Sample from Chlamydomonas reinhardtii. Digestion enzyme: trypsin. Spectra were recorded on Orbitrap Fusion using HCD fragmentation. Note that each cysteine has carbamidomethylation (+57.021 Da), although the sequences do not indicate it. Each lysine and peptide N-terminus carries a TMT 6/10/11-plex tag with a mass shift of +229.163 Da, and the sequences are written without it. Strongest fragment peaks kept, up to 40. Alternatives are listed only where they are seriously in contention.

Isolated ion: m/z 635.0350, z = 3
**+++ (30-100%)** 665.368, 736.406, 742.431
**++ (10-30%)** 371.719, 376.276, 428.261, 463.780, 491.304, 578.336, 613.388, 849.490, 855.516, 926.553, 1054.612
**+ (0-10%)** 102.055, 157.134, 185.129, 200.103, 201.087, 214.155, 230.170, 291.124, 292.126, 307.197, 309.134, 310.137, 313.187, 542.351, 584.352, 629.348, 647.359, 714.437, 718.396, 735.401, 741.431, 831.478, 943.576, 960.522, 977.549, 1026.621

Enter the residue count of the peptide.
Peptide length = 15 residues.

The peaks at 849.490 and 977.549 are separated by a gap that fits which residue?
Subtraction gives 128.059, which matches the residue mass of glutamine (Q) (128.059).

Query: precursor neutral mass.
Result 1902.083 Da; calc: (m/z − 1.00728) × 3.

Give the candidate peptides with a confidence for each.
  LAGAAELAQIASSDK	near certain, 99%

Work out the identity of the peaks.
742.431,b6
736.406,y5
665.368,y4
855.516,b7
926.553,b8
1054.612,b9
578.336,y3
376.276,y1
613.388,b5
849.490,y6
491.304,y2
542.351,b4
200.103,internal AQ
230.170,tag ion
718.396,y5-H2O
977.549,y7
313.187,internal LAQ
185.129,internal LA
714.437,a6
647.359,y4-H2O
960.522,y7-NH3
201.087,internal AE
102.055,Imm-E
157.134,internal LA-CO
1026.621,a9
831.478,y6-H2O

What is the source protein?
Protein-tyrosine sulfotransferase (CHLRE_09g390350v5, A0A2K3DDK1), residues 75 to 89.

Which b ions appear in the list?
b4, b5, b6, b7, b8 and b9.

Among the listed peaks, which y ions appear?
y1, y2, y3, y4, y5, y6 and y7.

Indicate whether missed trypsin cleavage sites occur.
No, none.